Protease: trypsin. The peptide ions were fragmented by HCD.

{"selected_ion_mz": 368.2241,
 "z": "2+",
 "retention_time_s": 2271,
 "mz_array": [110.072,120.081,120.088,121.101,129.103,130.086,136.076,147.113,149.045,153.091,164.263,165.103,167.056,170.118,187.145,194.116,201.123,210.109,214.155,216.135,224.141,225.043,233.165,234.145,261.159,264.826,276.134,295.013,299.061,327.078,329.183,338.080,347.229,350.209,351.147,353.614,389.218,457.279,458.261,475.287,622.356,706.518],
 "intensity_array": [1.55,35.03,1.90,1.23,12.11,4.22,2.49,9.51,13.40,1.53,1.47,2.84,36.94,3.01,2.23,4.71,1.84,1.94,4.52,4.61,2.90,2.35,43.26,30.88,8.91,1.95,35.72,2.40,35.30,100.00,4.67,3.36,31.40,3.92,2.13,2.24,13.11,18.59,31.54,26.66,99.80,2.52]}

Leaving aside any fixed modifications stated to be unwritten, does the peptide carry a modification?
No.

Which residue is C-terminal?
Lysine, K.

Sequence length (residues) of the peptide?
6 residues long.

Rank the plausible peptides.
IFQISK
Conf.: 98%

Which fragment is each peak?
147.113  y1
234.145  y2
347.229  y3
475.287  y4
622.356  y5
261.159  b2
389.218  b3
129.103  y1-H2O
130.086  y1-NH3
216.135  y2-H2O
457.279  y4-H2O
458.261  y4-NH3
233.165  a2
201.123  internal IS
276.134  internal FQ
329.183  internal QIS
120.081  imm. F